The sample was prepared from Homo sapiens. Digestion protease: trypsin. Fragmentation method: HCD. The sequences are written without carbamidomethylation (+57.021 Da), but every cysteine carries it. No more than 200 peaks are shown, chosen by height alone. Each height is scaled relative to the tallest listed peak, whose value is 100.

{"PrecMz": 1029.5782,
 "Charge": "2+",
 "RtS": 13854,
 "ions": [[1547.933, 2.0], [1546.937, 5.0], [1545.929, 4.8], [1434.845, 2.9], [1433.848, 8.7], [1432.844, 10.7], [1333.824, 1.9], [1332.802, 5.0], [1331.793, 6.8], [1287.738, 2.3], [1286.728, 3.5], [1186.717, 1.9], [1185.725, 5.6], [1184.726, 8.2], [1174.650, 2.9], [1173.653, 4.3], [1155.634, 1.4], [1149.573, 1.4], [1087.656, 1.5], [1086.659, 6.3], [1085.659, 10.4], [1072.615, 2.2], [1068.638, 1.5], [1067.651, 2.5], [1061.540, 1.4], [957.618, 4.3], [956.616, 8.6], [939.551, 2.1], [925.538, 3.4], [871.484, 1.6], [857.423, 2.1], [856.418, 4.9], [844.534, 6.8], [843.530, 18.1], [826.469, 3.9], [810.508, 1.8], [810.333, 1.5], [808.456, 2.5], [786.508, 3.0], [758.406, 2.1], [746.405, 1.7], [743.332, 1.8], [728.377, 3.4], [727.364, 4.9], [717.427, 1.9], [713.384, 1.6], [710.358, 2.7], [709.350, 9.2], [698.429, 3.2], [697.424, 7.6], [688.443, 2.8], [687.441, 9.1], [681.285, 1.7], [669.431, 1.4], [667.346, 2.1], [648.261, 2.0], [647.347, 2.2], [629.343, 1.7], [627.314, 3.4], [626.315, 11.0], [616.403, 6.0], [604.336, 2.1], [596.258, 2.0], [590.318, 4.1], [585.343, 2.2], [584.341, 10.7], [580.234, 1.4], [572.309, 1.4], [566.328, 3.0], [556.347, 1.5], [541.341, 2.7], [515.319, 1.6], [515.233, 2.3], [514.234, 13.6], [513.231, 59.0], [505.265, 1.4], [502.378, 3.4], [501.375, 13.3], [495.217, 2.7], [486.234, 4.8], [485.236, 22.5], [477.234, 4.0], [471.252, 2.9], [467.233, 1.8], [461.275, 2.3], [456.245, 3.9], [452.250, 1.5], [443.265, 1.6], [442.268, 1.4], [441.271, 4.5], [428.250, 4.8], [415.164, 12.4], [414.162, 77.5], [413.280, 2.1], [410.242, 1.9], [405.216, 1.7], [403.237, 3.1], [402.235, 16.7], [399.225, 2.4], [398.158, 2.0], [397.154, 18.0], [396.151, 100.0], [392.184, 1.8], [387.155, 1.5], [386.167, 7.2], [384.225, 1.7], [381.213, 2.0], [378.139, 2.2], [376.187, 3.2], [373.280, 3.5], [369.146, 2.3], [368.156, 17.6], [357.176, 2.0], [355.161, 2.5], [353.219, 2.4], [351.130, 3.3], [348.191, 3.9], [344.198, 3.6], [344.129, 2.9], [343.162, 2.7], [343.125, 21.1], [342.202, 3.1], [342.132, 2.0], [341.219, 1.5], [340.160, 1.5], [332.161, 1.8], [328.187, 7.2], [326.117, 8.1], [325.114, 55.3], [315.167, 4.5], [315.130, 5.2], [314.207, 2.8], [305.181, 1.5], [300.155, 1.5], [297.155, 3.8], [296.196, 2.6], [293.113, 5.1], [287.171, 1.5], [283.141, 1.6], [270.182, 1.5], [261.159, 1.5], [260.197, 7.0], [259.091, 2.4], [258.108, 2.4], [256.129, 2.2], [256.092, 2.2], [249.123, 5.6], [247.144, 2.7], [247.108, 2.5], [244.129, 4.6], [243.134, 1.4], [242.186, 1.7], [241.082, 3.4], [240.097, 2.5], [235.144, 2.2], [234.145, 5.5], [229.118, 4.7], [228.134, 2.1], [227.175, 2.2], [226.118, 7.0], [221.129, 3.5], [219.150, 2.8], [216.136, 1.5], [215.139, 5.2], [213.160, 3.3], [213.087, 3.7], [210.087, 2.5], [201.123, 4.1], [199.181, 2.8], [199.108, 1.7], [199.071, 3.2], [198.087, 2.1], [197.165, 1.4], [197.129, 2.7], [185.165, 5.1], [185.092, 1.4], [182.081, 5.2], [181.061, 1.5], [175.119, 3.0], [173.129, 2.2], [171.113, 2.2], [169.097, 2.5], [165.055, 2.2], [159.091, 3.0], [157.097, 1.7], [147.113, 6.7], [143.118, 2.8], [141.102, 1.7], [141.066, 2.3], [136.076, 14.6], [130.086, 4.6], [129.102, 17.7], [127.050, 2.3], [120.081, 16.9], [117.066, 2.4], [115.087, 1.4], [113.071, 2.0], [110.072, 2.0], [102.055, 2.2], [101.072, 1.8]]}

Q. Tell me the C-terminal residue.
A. The residue is lysine (K).

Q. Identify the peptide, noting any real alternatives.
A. [Gln->pyro-Glu]-QSGSAVITFVEIGVADKILK
Conf.: firm, 99%

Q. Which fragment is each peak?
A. 101.072 is immonium Q, 102.055 is immonium E, 120.081 is immonium F, 129.102 is y(1)-18, 130.086 is y(1)-17, 143.118 is internal-AV-28, 147.113 is y(1), 157.097 is internal-GV, 171.113 is internal-AV, 181.061 is b(2)-18, 185.165 is internal-VI-28, 197.129 is internal-IT-18, 199.071 is b(2), 199.181 is internal-IL-28, 201.123 is internal-VE-28, 213.160 is internal-VI, 215.139 is internal-IT, 216.136 is internal-DK-28, 219.150 is internal-FV-28, 221.129 is internal-TF-28, 227.175 is internal-IL, 228.134 is internal-GVA, 229.118 is internal-VE, 242.186 is y(2)-18, 243.134 is internal-EI, 244.129 is internal-DK, 247.144 is internal-FV, 249.123 is internal-TF, 256.092 is b(3), 260.197 is y(2), 270.182 is internal-IGV, 296.196 is internal-VIT-18, 300.155 is internal-EIG, 314.207 is internal-VIT, 315.130 is a(4), 315.167 is internal-ADK, 325.114 is b(4)-18, 326.117 is b(4)-18 iso1, 341.219 is internal-IGVA, 342.202 is internal-VEI, 343.125 is b(4), 343.162 is internal-GVAD, 344.129 is b(4) iso1, 348.191 is internal-TFV, 373.280 is y(3), 376.187 is internal-FVE, 386.167 is a(5), 396.151 is b(5)-18, 397.154 is b(5)-18 iso1, 398.158 is b(5)-18 iso2, 399.225 is internal-VEIG, 414.162 is b(5), 415.164 is b(5) iso1, 428.250 is internal-ADKI, 461.275 is internal-VITF, 477.234 is internal-TFVE, 485.236 is a(6), 486.234 is a(6) iso1, 495.217 is b(6)-18, 501.375 is y(4), 502.378 is y(4) iso1, 513.231 is b(6), 514.234 is b(6) iso1, 515.233 is b(6) iso2, 616.403 is y(5), 626.315 is b(7), 627.314 is b(7) iso1, 669.431 is y(6)-18, 687.441 is y(6), 688.443 is y(6) iso1, 709.350 is b(8)-18, 710.358 is b(8)-18 iso1, 727.364 is b(8), 786.508 is y(7), 843.530 is y(8), 844.534 is y(8) iso1, 856.418 is b(9)-18, 857.423 is b(9)-18 iso1, 956.616 is y(9), 957.618 is y(9) iso1, 1067.651 is y(10)-18, 1068.638 is y(10)-17, 1085.659 is y(10), 1086.659 is y(10) iso1, 1087.656 is y(10) iso2, 1184.726 is y(11), 1185.725 is y(11) iso1, 1331.793 is y(12), 1332.802 is y(12) iso1, 1432.844 is y(13), 1433.848 is y(13) iso1, 1434.845 is y(13) iso2, 1545.929 is y(14), 1546.937 is y(14) iso1, 1547.933 is y(14) iso2

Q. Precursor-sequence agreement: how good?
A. +0.5 ppm, based on a calculated m/z of 1029.5777.